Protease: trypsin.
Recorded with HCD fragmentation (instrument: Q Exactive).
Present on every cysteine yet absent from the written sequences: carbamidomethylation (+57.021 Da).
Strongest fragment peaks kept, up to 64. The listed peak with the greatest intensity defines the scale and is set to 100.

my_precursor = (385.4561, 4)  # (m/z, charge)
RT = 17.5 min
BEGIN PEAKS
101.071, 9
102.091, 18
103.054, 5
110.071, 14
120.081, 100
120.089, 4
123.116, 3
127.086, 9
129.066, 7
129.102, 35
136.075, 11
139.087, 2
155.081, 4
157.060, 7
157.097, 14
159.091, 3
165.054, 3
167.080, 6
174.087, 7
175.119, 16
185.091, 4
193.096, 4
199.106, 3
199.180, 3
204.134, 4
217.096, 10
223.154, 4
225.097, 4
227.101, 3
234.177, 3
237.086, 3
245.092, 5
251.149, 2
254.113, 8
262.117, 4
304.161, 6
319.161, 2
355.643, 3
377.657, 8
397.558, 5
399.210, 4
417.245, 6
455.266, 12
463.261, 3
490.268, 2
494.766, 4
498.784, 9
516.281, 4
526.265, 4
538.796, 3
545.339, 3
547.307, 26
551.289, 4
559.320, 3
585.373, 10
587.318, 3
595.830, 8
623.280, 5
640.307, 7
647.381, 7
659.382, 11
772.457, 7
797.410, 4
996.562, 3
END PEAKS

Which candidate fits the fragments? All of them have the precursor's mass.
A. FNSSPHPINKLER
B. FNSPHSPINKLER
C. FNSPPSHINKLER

Option C. Matching b and y ions: 9 for A, 10 for B and 12 for C.

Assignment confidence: 99%
Fragment assignments:
imm H	110.071
imm F	120.081
internal SP-CO	157.097
internal SP-H2O	167.080
y1	175.119
internal SP	185.091
internal HI-CO	223.154
internal SH	225.097
b2-NH3	245.092
internal HI	251.149
b2	262.117
y2	304.161
y10³⁺	397.558
y3	417.245
y7²⁺	455.266
y8-NH3²⁺	490.268
y8²⁺	498.784
y9-NH3²⁺	538.796
y4	545.339
y9²⁺	547.307
y10-NH3²⁺	587.318
y10²⁺	595.830
y5	659.382
y8	996.562